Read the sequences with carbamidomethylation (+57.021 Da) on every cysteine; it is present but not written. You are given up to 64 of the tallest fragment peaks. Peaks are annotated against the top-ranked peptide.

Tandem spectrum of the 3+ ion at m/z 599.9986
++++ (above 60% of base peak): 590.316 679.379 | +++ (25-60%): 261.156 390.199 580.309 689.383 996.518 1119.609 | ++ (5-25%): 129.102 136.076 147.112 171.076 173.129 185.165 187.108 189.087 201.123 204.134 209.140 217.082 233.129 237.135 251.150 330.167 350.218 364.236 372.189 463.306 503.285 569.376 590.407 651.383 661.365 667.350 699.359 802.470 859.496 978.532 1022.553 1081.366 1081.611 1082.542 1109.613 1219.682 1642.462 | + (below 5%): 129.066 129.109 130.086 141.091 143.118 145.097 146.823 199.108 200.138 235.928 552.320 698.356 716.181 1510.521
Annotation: 129.102 y(1)-18; 130.086 y(1)-17; 136.076 imm(Y); 147.112 y(1); 173.129 int(SL-28); 187.108 y(2)-17; 189.087 a(2); 201.123 int(SL); 204.134 y(2); 209.140 int(HV-28); 217.082 b(2); 237.135 int(HV); 251.150 int(IH); 261.156 y(3); 330.167 b(3); 350.218 int(IHV); 364.236 int(LIH); 372.189 y(4)-18; 390.199 y(4); 463.306 int(LIHV); 503.285 y(5); 580.309 b(5); 590.316 y(6); 651.383 a(6); 661.365 b(6)-18; 679.379 b(6); 689.383 y(7); 802.470 y(8); 859.496 y(9); 996.518 b(9); 1022.553 y(10); 1081.611 a(10); 1109.613 b(10); 1119.609 y(11)
Interpretation: TDLIHVPYGLVSLEGGK
Conf.: almost certain
Modifications: none
Monoisotopic mass: 1796.9672 Da
Matched intensity: 83%
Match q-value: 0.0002
Species: Anaerostipes caccae
Observed mass: 1796.974 Da
Stretches of unproven order: T1-D2, I4-H5

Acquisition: Species in the dataset: Anaerostipes caccae and Pseudoramibacter alactolyticus. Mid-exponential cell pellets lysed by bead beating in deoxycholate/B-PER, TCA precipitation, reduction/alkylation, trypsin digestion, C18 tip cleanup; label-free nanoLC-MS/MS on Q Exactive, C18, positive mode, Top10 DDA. Experimental condition: material: cells; time: mid-exponential phase. Digested with trypsin. Instrument and fragmentation method: Q Exactive, HCD.